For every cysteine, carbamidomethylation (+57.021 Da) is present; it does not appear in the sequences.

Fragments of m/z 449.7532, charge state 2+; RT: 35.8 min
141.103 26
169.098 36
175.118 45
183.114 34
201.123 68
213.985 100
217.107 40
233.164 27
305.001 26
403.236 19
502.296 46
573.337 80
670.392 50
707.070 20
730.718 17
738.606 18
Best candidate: EVPAVLDR
P(correct): 99%
PTMs: none
Elemental formula: C39H67N11O13
Precursor mass error: -0.1 ppm
Share of listed intensity explained: 57%
Bonds covered: 5 of 7
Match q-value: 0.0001
From protein: Beta-hexosaminidase LpqI (lpqI, L7N6B0)
Position in protein: 347-354
Precursor neutral mass: 897.492 Da
Order not shown by the fragments: E1-V2, L6-D7
Explained peaks: y1 (175.118); y3 (403.236); y4 (502.296); y5 (573.337); y6 (670.392); a2 (201.123); internal PA-CO (141.103); internal PA (169.098)

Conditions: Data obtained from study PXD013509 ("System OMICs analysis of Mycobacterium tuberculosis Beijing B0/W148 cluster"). Source organism: Mycobacterium tuberculosis. Peptides were produced with trypsin as the protease. Instrument | Q Exactive.